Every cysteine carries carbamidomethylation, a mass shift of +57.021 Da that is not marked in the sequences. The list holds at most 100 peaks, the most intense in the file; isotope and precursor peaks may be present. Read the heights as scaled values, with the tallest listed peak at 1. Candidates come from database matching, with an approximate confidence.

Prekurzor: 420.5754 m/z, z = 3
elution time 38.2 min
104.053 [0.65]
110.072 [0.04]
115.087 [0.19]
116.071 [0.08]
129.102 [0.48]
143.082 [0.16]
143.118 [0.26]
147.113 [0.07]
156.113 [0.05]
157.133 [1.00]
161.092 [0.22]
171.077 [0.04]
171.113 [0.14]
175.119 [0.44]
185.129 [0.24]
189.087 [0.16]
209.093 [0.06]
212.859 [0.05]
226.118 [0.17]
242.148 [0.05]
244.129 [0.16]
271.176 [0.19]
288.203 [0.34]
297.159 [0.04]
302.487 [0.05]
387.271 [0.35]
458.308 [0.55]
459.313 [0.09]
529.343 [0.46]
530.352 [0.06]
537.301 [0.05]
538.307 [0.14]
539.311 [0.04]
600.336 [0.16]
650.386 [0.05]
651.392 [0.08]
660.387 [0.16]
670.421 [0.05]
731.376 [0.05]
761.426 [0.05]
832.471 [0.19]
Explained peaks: 175.119 = y1 +R; 288.203 = y2 +I; 387.271 = y3 +V; 458.308 = y4 +A; 529.343 = y5 +A; 660.387 = y6 +M; 832.471 = y8 +AT; 185.129 = b2 +AI; 600.336 = b6; 731.376 = b7 +M; 271.176 = y2-NH3; 157.133 = a2; 115.087 = int. AA-CO; 143.082 = int. AA; 143.118 = int. AV-CO; 171.113 = int. AV; 242.148 = int. AAV; 244.129 = int. DK; 104.053 = M immonium; 459.313 = y4+i
Match: AIDKATMAAVIR
Posterior probability: 99%
PTMs: none
Precursor mass error: -1.9 ppm
Explained intensity: 74%
Bond coverage: 8 of 11
Order not fixed by the main ion series: A1-I2, D3-K4, A5-T6

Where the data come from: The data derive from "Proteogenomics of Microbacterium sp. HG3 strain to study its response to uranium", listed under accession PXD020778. Source species: Microbacterium sp. Sample conditions: strain: HG3. Enzyme: trypsin. Analysis was carried out on Q Exactive HF.